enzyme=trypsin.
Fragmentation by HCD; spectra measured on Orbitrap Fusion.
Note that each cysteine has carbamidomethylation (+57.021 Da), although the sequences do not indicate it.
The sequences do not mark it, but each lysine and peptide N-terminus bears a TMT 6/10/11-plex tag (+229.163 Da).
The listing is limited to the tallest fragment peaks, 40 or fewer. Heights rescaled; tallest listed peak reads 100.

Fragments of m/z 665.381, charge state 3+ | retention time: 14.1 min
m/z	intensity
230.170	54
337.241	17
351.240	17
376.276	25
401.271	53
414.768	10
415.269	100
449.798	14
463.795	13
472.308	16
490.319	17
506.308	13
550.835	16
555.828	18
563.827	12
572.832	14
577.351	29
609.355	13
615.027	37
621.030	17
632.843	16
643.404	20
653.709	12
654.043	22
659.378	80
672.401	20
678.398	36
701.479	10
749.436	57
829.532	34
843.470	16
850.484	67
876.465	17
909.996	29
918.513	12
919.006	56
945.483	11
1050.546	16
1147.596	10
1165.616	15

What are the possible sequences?
NKQPW[Dioxidation]TATSNK (prob. 90%)

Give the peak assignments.
m/z 415.269: b3(2+)
m/z 659.378: parent-H2O(3+)
m/z 850.484: y6
m/z 749.436: y5
m/z 230.170: intact tag
m/z 678.398: y4
m/z 829.532: b3
m/z 577.351: y3
m/z 376.276: y1
m/z 490.319: y2
m/z 351.240: b2(2+)
m/z 1050.546: y7-H2O
m/z 472.308: y2-H2O
m/z 1165.616: y8
m/z 572.832: b5(2+)
m/z 463.795: b4(2+)
m/z 563.827: b5-H2O(2+)
m/z 1147.596: y8-H2O
m/z 701.479: b2